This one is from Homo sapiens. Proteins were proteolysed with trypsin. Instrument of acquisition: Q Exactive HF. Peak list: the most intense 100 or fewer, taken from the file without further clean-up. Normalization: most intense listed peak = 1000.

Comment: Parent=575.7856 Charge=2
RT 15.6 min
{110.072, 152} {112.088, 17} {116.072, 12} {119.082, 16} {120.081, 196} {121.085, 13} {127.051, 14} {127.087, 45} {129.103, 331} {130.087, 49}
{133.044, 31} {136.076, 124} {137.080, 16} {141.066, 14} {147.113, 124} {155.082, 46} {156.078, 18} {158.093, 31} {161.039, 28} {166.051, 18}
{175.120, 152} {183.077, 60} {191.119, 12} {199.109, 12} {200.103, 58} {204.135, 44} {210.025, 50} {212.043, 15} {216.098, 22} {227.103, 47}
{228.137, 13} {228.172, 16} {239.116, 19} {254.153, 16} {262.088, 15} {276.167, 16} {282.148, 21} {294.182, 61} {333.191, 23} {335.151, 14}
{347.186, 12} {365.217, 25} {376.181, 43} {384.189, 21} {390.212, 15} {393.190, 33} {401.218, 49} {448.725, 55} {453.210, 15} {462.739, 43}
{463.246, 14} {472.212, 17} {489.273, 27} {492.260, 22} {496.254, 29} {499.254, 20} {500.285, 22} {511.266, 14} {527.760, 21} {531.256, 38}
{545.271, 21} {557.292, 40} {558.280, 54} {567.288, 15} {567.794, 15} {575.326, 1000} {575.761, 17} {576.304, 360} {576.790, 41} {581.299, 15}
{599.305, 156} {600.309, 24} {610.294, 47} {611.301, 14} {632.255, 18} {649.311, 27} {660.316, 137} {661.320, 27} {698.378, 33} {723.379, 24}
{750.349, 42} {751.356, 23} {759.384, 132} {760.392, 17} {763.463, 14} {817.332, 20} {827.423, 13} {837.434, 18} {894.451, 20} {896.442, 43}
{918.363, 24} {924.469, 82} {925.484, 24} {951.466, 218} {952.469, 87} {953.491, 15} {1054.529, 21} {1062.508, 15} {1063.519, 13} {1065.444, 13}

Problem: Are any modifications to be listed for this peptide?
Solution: None to report.

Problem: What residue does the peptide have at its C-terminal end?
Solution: Arginine, symbol R.

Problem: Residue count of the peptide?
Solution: It contains 11 residues.

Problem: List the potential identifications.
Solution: AQGGNLNYSAR (confidence 99%)

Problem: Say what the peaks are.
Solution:
mz,ion
112.088,imm(R-NH3)
136.076,imm(Y)
137.080,imm(Y) 13C
158.093,y1-NH3
175.120,y1
183.077,b2-NH3
200.103,b2
239.116,b3-H2O
333.191,y3
496.254,y4
531.256,y10-H2O++
610.294,y5
611.301,y5 13C
723.379,y6
837.434,y7
894.451,y8
951.466,y9
952.469,y9 13C
1062.508,y10-NH3
1063.519,y10-NH3 13C

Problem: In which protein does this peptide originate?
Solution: Lysosomal dipeptide transporter MFSD1 (MFSD1, Q9H3U5), residues 444 to 454.